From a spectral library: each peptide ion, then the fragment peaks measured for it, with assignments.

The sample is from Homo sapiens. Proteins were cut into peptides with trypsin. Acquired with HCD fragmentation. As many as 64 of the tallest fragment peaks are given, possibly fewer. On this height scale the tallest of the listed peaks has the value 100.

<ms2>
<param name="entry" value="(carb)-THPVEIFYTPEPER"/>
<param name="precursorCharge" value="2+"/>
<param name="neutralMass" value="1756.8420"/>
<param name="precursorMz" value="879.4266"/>
<moz>193.106 195.087 197.128 211.119 221.102 222.086 235.118 236.113 237.097 238.092 239.113 254.125 264.108 273.165 282.119 301.159 322.188 326.170 379.169 384.184 401.213 435.234 439.254 450.243 451.228 478.240 564.277 586.321 590.251 607.282 627.308 677.360 703.335 720.366 726.286 728.358 738.869 749.385 798.394 807.399 850.428 857.923 867.435 870.417 870.914 891.417 1030.494 1038.486 1114.415 1116.441 1131.547 1151.570 1248.638 1262.599 1280.612 1357.632 1379.683 1432.704 1454.629 1456.639 1458.718 1476.733 1585.676 1587.682</moz>
<I>2 3 3 6 2 3 4 2 3 5 22 2 24 1 41 1 2 6 1 1 9 2 4 2 2 5 2 2 2 9 12 2 1 7 2 9 9 2 12 13 2 21 4 4 13 13 3 23 2 2 2 14 2 1 14 2 9 1 3 3 1 100 11 11</I>
<ion>"" "" "internal PV" "" "" "" "internal HP" "" "" "" "" "a2" "b2-H2O" "" "b2" "" "" "internal PVE" "b3" "y3-NH3" "y3" "" "internal PVEI" "a4" "" "b4" "" "internal PVEIF" "" "b5" "y5" "" "" "b6" "" "y6" "y12 2+" "internal PVEIFY" "y13-H2O 2+" "y13 2+" "" "" "b7" "parent-H2O 2+" "parent-NH3 2+" "y7" "b8" "y8" "" "" "b9" "y9" "" "y10-H2O" "y10" "b11" "y11" "" "" "" "y12-H2O" "y12" "" ""</ion>
</ms2>
Estimated confidence: 99%

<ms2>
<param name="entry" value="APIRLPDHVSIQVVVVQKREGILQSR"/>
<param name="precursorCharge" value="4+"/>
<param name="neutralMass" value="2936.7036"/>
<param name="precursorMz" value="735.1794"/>
<moz>110.071 129.102 136.076 136.086 141.102 164.081 175.118 209.139 228.133 236.066 242.148 244.091 311.170 329.181 339.164 357.173 415.236 428.249 436.757 438.279 441.751 450.754 486.289 491.283 500.288 503.291 525.793 534.799 543.806 551.361 574.673 591.339 608.859 616.374 657.387 664.375 673.396 692.400 706.919 709.434 713.908 714.409 725.758 730.926 731.179 744.432 747.940 756.453 763.443 802.436 805.985 861.018 861.507 870.015 873.482 882.496 900.498 926.555 961.562 970.072 999.568 1002.520 1019.605 1115.604</moz>
<I>17 5 3 6 2 5 8 2 2 2 2 4 3 4 5 2 11 6 32 3 8 70 16 5 27 5 3 39 28 6 7 12 2 7 8 20 8 5 14 11 7 10 4 12 2 5 4 39 40 5 42 5 13 49 11 5 20 26 9 100 5 11 15 6</I>
<ion>"immonium H" "" "" "" "a2" "" "y1" "" "internal QV" "" "internal IQ" "" "internal SIQ-H2O" "internal SIQ" "" "" "" "internal VSIQ" "" "b4" "b8-H2O 2+" "b8 2+" "" "b9-H2O 2+" "b9 2+" "y4" "" "b10-H2O 2+" "b10 2+" "b5" "" "b11-H2O 2+" "" "y5" "y11 2+" "b12 2+" "y6" "" "y12 2+" "" "b13 2+" "b13 2+ isotope" "y19 3+" "parent-NH3 4+" "parent-NH3 4+ isotope" "" "y13-NH3 2+" "y13 2+" "b7" "y7" "y14 2+" "" "y15-NH3 2+" "y15 2+" "" "b8-H2O" "b8" "" "y17-NH3 2+" "y17 2+" "b9" "" "y18 2+" ""</ion>
</ms2>
Estimated confidence: 99%